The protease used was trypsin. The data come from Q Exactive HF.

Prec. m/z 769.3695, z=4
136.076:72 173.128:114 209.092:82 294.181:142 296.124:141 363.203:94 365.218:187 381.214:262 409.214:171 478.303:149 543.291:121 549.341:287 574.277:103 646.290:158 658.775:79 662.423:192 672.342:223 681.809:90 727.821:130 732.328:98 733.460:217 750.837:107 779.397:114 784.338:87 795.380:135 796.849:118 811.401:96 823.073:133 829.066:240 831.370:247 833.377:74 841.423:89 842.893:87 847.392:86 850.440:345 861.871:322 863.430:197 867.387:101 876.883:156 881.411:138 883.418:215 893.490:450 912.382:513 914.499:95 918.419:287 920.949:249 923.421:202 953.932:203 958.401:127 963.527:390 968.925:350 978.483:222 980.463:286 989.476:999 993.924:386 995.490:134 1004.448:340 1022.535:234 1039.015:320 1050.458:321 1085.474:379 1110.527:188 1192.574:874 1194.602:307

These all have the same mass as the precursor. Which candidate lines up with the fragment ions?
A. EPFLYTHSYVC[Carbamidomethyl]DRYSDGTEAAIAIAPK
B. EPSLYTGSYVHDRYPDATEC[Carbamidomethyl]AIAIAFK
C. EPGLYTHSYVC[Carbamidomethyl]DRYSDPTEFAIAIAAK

Pick B, EPSLYTGSYVHDRYPDATEC[Carbamidomethyl]AIAIAFK.

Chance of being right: 99%
Matched peaks: 136.076 imm. Y; 209.092 b(2)-H2O; 294.181 y(2); 296.124 b(3)-H2O; 365.218 y(3); 478.303 y(4); 549.341 y(5); 662.423 y(6); 733.460 y(7); 795.380 y(21)^3+; 829.066 y(22)^3+; 863.430 y(15)^2+; 883.418 b(15)^2+; 893.490 y(8); 920.949 y(16)^2+; 980.463 y(17)-H2O^2+; 989.476 y(17)^2+; 1022.535 y(9); 1039.015 y(18)^2+; 1192.574 y(21)^2+